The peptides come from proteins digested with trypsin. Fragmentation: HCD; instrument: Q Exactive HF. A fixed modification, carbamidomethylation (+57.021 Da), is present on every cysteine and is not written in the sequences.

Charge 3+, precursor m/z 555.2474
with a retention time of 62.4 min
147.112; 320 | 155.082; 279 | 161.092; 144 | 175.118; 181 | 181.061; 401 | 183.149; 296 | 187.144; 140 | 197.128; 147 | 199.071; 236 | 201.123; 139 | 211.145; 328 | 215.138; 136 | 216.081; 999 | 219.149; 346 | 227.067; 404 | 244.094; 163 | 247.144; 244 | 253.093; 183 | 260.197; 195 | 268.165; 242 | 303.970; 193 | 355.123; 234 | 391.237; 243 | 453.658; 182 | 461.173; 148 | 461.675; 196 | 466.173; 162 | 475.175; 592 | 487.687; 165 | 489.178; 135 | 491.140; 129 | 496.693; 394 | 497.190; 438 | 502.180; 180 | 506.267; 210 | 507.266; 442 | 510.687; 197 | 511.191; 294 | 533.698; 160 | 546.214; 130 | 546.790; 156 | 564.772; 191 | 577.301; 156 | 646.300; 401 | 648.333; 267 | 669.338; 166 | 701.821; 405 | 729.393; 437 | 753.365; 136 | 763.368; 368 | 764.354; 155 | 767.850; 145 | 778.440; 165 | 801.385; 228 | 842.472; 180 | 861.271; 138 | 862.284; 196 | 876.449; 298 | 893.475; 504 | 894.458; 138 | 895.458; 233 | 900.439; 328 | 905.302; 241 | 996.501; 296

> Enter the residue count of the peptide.
Length: 14 residues.

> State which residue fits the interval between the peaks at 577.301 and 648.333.
A difference of 71.032 is observed; it matches alanine (A), residue mass 71.037.

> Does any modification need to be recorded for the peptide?
No, nothing to report.

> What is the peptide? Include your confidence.
1. EDQYDHLDAADMLK, probability 99%

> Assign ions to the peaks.
507.266 (y9 2+), 701.821 (y12-NH3 2+), 227.067 (b2-H2O), 646.300 (y11 2+), 763.368 (y7), 147.112 (y1), 876.449 (y8), 648.333 (y6), 391.237 (y3), 355.123 (b3-H2O), 506.267 (y4), 260.197 (y2), 564.772 (y10 2+), 577.301 (y5), 767.850 (y13 2+)

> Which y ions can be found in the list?
y1, y2, y3, y4, y5, y6, y7, y8, y9, y10, y11 and y13.

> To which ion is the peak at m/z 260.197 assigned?
The m/z 260.197 peak is y2, meaning the last 2 residues (LK), charge 1+.

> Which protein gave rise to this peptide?
Heat shock 70 kDa protein 4 (HSPA4, E1BBY7), residues 720 to 733.

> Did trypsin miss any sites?
No missed cleavages.